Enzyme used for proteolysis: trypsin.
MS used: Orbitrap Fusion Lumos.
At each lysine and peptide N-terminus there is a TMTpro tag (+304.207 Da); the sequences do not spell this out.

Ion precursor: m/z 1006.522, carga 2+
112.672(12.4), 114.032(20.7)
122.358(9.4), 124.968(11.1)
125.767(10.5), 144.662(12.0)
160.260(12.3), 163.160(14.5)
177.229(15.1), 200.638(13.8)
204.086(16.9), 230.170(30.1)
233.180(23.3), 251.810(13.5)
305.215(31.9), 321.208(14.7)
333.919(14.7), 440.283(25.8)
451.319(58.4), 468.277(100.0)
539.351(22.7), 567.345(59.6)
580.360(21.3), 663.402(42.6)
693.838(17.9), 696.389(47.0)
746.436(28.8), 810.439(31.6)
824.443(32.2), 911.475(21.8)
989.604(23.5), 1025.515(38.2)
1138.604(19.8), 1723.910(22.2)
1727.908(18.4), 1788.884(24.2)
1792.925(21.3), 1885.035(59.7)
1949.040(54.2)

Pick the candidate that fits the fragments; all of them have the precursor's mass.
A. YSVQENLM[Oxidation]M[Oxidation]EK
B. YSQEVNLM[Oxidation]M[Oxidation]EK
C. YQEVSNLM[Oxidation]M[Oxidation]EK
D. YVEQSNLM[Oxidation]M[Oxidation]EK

Candidate D, YVEQSNLM[Oxidation]M[Oxidation]EK. Matching the b and y ions to the spectrum gives 6 for A, 6 for B, 7 for C and 9 for D.

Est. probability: 0.99
Matched peaks:
whole tag	305.215
a1	440.283
y1	451.319
b1	468.277
a2	539.351
b2	567.345
y2	580.360
y3-CH4SO	663.402
b3	696.389
y4-CH4SO	810.439
b4	824.443
b5	911.475
b6	1025.515
b7	1138.604